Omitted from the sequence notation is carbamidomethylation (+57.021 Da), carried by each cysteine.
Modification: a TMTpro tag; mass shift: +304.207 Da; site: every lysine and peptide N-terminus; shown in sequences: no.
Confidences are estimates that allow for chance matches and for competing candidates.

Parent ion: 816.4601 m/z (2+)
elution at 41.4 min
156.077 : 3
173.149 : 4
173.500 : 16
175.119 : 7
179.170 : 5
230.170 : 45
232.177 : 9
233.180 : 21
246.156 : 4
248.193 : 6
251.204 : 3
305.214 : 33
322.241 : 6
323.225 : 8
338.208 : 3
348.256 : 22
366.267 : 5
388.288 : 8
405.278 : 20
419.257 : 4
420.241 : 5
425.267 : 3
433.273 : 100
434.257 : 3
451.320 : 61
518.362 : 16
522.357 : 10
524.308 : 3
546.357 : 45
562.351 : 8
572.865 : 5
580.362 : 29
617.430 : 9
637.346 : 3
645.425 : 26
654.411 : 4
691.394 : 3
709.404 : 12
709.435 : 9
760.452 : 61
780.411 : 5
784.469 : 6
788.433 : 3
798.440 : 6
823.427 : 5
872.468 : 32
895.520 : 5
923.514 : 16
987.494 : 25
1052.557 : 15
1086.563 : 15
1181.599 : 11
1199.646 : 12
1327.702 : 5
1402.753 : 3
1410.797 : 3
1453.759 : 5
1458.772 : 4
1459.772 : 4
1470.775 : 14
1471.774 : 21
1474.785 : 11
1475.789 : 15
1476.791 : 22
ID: QLVDYEEK - 0.99
Modified residues: only the fixed ones
Chemical formula: C61[13C]14H120N12[15N]4O23
Monoisotopic mass: 1630.9063 Da
Error: -0.4 ppm
Intensity explained: 61%
Cleavages seen: 7 of 7
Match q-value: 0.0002
Protein match: Vacuolar protein sorting-associated protein 53 homolog (Vps53, A6HGU5)
Observed mass: 1630.906 Da
Labelled peaks:
y1: 451.320
y2: 580.362
y3: 709.404
y4: 872.468
y5: 987.494
y6: 1086.563
y7: 1199.646
b1: 433.273
b2: 546.357
b3: 645.425
b4: 760.452
b5: 923.514
b6: 1052.557
b7: 1181.599
y2-H2O: 562.351
y3-H2O: 691.394
a1: 405.278
a2: 518.362
a3: 617.430
a5: 895.520
tag ion: 305.214

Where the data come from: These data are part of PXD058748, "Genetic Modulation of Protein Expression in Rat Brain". The analysed material came from Rattus norvegicus. Sample details: material: whole brain. Proteolysis: trypsin. Instrument: Orbitrap Fusion (fragmentation by HCD).